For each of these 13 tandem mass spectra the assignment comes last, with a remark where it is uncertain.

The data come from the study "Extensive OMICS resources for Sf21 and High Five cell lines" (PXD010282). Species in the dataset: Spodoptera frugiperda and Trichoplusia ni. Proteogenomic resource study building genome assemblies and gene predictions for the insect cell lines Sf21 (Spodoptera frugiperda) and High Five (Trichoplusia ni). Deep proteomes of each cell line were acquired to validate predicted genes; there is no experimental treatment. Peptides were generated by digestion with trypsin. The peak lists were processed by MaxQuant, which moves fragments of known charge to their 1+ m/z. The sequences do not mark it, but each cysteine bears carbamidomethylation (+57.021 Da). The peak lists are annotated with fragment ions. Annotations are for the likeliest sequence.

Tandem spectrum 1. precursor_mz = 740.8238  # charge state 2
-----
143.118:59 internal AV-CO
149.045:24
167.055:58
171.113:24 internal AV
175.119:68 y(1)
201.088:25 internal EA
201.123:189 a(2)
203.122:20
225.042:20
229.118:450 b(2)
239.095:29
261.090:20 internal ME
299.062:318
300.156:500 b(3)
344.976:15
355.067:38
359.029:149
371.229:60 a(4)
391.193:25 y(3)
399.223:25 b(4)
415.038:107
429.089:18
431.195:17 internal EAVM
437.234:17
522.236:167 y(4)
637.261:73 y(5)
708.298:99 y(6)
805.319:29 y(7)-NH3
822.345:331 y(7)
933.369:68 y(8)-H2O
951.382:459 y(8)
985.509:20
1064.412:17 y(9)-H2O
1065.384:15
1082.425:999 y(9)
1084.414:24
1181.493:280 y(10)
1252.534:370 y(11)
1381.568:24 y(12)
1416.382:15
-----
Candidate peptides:
#1 VEAVMENADMSER | very high, 99%

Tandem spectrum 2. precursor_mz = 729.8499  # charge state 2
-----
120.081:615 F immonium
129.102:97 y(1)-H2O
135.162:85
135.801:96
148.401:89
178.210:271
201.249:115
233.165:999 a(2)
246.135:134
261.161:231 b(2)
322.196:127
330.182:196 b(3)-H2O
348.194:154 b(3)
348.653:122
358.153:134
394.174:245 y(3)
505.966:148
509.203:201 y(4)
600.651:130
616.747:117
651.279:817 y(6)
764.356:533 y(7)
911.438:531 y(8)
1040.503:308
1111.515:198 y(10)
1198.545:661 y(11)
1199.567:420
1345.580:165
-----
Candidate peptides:
#1 LFSAEFIAADCSK | very high, 99%

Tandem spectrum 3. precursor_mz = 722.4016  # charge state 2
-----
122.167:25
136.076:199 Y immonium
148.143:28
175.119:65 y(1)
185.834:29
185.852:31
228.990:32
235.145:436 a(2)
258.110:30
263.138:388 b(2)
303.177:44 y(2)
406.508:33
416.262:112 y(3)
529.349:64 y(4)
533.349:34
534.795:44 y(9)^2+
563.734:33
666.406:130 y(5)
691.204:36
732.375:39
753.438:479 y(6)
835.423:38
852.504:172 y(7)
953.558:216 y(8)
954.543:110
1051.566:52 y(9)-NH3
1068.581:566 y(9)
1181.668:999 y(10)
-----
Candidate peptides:
#1 YVLDTVSHLLQR | very high, 99%

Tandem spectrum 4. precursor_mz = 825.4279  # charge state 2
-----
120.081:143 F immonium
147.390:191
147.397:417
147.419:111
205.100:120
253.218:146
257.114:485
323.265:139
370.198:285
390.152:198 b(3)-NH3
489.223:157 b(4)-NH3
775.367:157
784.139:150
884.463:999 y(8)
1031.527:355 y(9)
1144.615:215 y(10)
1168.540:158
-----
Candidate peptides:
#1 QFMVLFPEGGFLHK | low, 60%
#2 other | low, 40%

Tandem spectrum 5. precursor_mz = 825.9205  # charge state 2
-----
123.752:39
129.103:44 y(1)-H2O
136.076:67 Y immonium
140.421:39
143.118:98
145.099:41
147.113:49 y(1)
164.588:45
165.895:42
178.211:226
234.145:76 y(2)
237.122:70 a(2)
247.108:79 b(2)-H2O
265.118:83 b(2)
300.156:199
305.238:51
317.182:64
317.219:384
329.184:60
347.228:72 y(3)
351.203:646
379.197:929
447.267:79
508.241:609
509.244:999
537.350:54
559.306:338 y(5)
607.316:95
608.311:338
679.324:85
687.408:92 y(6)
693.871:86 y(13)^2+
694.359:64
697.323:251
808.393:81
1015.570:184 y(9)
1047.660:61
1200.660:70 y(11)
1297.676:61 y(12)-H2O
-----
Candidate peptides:
#1 YTADGQSIQKPDLSK | very high, 99%

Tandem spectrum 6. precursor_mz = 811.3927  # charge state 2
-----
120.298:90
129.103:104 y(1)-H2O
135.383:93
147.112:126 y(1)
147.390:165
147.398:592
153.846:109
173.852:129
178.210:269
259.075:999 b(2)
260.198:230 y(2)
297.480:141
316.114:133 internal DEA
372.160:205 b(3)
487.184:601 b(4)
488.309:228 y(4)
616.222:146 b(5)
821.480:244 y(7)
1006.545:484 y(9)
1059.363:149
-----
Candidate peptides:
#1 [-17.0265]-QM[+15.9949]LDEANSFVEVIK | very high, 99%

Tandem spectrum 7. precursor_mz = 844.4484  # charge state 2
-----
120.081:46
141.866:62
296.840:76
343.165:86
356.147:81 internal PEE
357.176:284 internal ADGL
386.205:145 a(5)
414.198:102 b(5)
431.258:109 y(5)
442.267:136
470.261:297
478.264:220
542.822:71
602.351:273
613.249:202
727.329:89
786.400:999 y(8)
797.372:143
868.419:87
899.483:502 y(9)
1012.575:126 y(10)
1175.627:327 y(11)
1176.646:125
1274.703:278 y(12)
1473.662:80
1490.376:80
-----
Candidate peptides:
#1 GADGLVYILPEEGIGGK | high, 90%

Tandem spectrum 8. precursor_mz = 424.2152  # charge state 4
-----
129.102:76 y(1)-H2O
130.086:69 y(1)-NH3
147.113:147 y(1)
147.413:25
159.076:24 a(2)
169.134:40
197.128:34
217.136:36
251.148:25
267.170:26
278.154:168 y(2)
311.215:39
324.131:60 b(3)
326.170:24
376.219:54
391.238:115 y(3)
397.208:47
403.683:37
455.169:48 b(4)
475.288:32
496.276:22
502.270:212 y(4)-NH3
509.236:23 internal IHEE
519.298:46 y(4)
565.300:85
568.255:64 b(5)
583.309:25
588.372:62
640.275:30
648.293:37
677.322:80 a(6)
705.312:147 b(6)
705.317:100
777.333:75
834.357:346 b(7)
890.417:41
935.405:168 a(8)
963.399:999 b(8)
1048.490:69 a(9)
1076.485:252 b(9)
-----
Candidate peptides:
#1 DAHMIHEELVQLMK | very high, 99%

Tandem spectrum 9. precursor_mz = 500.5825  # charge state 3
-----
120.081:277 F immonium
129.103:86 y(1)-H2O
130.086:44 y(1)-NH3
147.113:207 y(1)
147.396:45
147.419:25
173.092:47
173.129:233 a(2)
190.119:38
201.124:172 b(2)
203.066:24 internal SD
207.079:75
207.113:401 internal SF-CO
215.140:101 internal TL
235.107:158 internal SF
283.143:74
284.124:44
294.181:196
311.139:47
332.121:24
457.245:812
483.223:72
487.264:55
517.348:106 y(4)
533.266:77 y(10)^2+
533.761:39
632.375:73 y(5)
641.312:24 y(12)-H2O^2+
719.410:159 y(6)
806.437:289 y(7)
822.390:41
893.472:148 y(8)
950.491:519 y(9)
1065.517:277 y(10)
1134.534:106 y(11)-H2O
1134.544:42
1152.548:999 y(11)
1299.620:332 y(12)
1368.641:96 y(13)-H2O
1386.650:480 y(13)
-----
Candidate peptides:
#1 ISFSDGSSSDTLRK | very high, 99%

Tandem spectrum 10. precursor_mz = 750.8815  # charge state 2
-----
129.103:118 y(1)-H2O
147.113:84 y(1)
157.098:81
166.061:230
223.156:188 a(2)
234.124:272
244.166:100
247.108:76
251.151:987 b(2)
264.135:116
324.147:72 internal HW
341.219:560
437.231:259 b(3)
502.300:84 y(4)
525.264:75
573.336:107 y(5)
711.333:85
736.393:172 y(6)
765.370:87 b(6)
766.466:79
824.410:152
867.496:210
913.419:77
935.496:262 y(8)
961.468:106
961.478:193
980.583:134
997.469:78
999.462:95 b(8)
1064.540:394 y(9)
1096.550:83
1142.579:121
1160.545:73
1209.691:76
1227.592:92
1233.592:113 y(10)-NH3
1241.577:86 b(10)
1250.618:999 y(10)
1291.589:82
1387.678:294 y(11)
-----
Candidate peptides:
#1 LHWEAQYANQIK | very high, 99%

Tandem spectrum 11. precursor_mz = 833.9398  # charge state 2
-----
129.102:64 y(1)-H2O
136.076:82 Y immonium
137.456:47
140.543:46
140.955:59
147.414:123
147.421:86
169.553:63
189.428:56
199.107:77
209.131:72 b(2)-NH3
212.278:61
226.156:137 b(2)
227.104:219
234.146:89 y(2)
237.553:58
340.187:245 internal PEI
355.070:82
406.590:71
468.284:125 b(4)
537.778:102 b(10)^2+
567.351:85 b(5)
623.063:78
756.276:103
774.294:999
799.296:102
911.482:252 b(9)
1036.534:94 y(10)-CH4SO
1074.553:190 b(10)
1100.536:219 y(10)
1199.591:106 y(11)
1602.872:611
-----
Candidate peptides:
#1 KPEIVSDAAYVM[+15.9949]LSK | high, 90%

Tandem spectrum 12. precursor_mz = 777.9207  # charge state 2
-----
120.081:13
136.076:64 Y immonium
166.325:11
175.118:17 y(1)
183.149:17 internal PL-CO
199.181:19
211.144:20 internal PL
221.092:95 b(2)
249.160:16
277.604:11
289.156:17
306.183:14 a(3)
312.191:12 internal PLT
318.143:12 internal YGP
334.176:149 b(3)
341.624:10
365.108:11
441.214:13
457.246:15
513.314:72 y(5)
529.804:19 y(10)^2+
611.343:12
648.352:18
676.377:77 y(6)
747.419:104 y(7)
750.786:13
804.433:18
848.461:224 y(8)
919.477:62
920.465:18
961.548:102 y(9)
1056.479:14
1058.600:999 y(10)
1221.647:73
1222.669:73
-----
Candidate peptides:
#1 YGIYPLTAYGPALR | very high, 99%

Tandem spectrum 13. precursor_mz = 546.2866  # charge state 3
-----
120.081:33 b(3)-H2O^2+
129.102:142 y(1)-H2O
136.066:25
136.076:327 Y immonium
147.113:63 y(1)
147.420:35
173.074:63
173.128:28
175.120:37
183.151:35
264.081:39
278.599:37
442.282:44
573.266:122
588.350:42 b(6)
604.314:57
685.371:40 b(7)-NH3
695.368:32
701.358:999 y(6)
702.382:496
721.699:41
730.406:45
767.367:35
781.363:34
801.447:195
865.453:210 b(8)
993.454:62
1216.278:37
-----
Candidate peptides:
#1 KAGLAFNYAPGEDRK | high, 90%